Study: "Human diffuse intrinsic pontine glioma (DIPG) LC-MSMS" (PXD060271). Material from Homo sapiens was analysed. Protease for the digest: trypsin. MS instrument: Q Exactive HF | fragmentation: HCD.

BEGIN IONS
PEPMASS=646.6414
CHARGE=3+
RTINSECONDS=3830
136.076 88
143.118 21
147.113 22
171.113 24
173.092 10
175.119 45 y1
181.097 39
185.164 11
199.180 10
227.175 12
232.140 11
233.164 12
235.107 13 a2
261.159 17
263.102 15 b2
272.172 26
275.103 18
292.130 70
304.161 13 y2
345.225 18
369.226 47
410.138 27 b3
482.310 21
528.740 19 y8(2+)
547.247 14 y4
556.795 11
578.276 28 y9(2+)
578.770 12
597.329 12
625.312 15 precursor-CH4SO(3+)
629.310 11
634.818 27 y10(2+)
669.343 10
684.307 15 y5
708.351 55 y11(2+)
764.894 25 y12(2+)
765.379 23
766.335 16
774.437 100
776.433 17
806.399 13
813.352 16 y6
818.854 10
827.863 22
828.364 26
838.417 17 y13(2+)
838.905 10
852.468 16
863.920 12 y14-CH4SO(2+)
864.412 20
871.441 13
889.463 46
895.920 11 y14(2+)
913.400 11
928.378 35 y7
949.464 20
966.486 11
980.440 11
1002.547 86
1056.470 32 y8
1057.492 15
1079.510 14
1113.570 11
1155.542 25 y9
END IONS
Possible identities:
#1 FDM[Oxidation]IFIVKDEHNEER [99%]
Calculated mass: 1936.8989 Da
Mass error: +1.8 ppm
Explained intensity: 30%
Cleavages seen: 13 of 14
Protein's organism: Homo sapiens
Order taken from the database: N12-E13